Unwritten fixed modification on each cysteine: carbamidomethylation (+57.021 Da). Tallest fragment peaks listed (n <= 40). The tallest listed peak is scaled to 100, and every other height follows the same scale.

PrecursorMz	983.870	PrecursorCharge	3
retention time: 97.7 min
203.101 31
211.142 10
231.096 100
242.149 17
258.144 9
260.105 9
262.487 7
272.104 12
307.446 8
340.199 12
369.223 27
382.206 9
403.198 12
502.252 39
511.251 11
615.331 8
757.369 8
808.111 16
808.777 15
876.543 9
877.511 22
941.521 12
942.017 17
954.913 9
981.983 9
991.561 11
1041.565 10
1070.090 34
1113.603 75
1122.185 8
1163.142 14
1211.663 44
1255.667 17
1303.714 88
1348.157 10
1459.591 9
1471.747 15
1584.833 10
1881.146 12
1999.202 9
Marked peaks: 231.096 = b2; 1303.714 = y25++; 1113.603 = y21++; 1211.663 = y23++; 1070.090 = y20++; 203.101 = a2; 369.223 = y3; 942.017 = y17++ 13C; 1163.142 = y22++; 941.521 = y17++; 1041.565 = y19++; 211.142 = int IP; 258.144 = int GTV
Top candidate: TEIPSPVSGTVESISTVTGQVLLREPPR [0.90]
Modified residues: none | Chemical formula: C128H217N35O44 | Bonds covered: 9 of 27 | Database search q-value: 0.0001 | From protein: KOW domain-containing protein (NITMOv2_3301, A0A0K2GFR2) | Taxon: Nitrospira moscoviensis | Order taken from the database: T1-E2, P4-S5, T10-V11, E12-E25, P26-R28

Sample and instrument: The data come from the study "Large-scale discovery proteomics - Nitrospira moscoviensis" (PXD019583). Organism: Nitrospira moscoviensis. Sample conditions: run type: fraction series; strain: M-1; genome: NZ_CP011801.1; material: cells; medium: NOB mineral salts medium with nitrite; setting: membrane bioreactor, steady state; extract: soluble protein fraction, high pH reversed-phase fractionated; fraction: high pH fraction 7. The digest was prepared with trypsin. Spectra were acquired on Q Exactive.